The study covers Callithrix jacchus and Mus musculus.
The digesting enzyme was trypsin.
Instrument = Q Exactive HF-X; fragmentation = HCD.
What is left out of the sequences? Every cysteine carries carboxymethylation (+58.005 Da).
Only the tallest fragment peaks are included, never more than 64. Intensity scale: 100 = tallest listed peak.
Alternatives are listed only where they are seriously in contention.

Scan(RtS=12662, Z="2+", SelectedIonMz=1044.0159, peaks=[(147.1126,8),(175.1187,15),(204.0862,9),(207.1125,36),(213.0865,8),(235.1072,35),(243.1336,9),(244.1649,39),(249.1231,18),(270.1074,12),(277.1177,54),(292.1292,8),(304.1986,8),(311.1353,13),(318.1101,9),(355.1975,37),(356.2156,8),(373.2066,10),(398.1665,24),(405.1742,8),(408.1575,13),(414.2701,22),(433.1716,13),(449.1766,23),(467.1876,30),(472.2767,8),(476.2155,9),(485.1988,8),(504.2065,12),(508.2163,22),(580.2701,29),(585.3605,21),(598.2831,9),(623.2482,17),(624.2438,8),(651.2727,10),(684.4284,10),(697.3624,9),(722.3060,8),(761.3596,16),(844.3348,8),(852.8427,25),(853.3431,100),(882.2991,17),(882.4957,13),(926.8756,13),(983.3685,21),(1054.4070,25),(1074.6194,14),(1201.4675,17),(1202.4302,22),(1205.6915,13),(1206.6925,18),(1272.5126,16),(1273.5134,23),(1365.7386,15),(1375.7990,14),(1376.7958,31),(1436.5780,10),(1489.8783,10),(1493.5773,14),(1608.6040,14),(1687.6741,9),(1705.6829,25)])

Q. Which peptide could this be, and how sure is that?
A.
#1 FEMADQYQYQVVLVEPK (prob. 99%)

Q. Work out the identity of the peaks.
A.
147.1126,y1
244.1649,y2
249.1231,a2
277.1177,b2
318.1101,int. MAD
355.1975,y3-H2O
373.2066,y3
408.1575,b3
472.2767,y4
585.3605,y5
684.4284,y6
1074.6194,y9
1365.7386,y11

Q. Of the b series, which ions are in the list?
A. b2 and b3.